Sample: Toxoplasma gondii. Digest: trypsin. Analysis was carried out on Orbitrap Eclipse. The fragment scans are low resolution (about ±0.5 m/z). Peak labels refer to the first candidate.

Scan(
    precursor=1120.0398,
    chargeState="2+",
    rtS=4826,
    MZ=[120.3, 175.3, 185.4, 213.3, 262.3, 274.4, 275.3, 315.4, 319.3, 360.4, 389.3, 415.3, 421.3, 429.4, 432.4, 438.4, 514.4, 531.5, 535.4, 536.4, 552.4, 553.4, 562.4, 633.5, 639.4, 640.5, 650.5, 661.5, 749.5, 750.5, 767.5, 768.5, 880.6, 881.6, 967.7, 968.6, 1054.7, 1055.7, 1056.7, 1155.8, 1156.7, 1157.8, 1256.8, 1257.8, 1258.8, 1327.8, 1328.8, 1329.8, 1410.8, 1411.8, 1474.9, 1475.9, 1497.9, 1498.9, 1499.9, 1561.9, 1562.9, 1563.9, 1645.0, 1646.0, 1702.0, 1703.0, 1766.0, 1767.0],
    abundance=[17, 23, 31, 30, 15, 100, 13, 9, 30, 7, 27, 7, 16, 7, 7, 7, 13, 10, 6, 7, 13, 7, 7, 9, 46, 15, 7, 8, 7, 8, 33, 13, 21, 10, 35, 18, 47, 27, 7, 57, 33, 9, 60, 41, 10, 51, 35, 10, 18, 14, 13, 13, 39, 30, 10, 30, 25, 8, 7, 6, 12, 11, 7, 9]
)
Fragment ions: [(175.3, "y(1)"), (274.4, "y(2)"), (389.3, "y(3)"), (552.4, "y(4)"), (639.4, "y(5)"), (767.5, "y(6)"), (880.6, "y(7)"), (967.7, "y(8)"), (1054.7, "y(9)"), (1155.8, "y(10)"), (1256.8, "y(11)"), (1327.8, "y(12)"), (1474.9, "y(13)"), (1561.9, "y(14)"), (1766.0, "y(16)"), (213.3, "b(2)"), (360.4, "b(3)"), (531.5, "b(5)"), (535.4, "y(4)-NH3"), (749.5, "y(6)-H2O"), (750.5, "y(6)-NH3"), (514.4, "b(5)-NH3"), (661.5, "b(6)-NH3"), (185.4, "a(2)"), (650.5, "a(6)"), (120.3, "imm. F"), (640.5, "y(5) isotope"), (768.5, "y(6) isotope"), (881.6, "y(7) isotope"), (968.6, "y(8) isotope"), (1055.7, "y(9) isotope"), (1156.7, "y(10) isotope"), (1257.8, "y(11) isotope"), (1328.8, "y(12) isotope"), (1475.9, "y(13) isotope"), (1562.9, "y(14) isotope"), (1767.0, "y(16) isotope")]
Sequence: LVFNGFSM(+15.99)ATTSSLQSYDVR (prob. 99%)
Modified residues: oxidation on M8 | Molecular formula: C98H151N25O33S | Calculated mass: 2238.0627 Da | Mass error: +1.1 ppm | Share of listed intensity explained: 74% | Species: Toxoplasma gondii | Order taken from the database: L1-V2